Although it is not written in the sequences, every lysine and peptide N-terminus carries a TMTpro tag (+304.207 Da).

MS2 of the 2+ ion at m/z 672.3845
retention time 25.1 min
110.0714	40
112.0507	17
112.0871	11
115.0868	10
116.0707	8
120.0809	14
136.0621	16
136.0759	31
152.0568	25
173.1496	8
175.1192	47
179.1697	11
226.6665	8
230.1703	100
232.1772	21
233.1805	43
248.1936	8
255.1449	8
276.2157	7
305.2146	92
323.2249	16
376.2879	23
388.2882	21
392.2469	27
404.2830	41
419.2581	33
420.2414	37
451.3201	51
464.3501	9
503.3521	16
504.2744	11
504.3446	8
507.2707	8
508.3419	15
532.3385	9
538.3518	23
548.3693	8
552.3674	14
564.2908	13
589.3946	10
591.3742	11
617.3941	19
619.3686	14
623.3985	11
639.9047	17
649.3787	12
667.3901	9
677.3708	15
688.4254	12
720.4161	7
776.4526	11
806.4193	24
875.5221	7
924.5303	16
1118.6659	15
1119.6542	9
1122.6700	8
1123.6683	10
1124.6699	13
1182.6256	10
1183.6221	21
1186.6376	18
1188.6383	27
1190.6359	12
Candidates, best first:
1. DSGLESK [0.99]
PTMs: only the fixed ones
Elemental formula: C45[13C]14H100N10[15N]4O20
Calculated monoisotopic mass: 1342.7589 Da
Precursor mass error: -3.3 ppm
Matched intensity: 29%
What each peak is:
| m/z | ion |
|---|---|
| 305.2146 | tag ion |
| 392.2469 | a1 |
| 419.2581 | y5 2+ |
| 420.2414 | b1 |
| 451.3201 | y1 |
| 507.2707 | b2 |
| 538.3518 | y2 |
| 564.2908 | b3 |
| 649.3787 | y3-H2O |
| 667.3901 | y3 |
| 677.3708 | b4 |
| 806.4193 | b5 |
| 924.5303 | y6 |

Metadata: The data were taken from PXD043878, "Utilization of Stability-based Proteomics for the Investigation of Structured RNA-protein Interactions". Sample species: Homo sapiens. LNCaP nuclear lysates treated with RNA ligands; SPROX, TPP or triple helix pulldown; iFASP digestion, TMT 16-plex labelling, offline C18 cleanup; LC-MS/MS on Orbitrap Exploris 480. The proteins had been digested by trypsin. MS instrument: Orbitrap Exploris 480 | fragmentation: HCD.